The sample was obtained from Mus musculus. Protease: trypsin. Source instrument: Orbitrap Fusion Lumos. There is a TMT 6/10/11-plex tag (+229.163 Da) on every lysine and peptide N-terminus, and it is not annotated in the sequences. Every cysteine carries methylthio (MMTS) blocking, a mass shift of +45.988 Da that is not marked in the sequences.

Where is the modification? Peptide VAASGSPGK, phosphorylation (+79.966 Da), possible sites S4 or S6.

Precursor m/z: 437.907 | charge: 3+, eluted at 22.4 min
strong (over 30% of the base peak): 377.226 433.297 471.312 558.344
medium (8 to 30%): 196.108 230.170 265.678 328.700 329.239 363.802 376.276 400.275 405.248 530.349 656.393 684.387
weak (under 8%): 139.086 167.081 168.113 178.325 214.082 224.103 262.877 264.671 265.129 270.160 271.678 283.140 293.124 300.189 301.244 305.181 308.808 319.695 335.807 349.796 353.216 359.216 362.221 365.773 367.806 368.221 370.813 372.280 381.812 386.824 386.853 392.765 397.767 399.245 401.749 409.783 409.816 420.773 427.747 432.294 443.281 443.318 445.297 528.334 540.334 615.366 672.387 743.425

Localization to S6 is in line with b(4) at 558.344 and b(5) at 615.366; localization to S4 is not. It sits on S6: VAASGS(+79.97)PGK.

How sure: very high
Fragment ions:
- 376.28: y(1)
- 433.30: y(2)
- 530.35: y(3)
- 265.68: y(3)(2+)
- 329.24: b(1)
- 400.28: b(2)
- 471.31: b(3)
- 558.34: b(4)
- 615.37: b(5)
- 300.19: y(4)-H3PO4(2+)
- 656.39: y(5)-H3PO4
- 328.70: y(5)-H3PO4(2+)
- 743.43: y(6)-H3PO4
- 540.33: b(4)-H2O
- 684.39: b(6)-H3PO4
- 301.24: a(1)
- 372.28: a(2)
- 443.32: a(3)
- 405.25: p-H3PO4(3+)
- 230.17: tag ion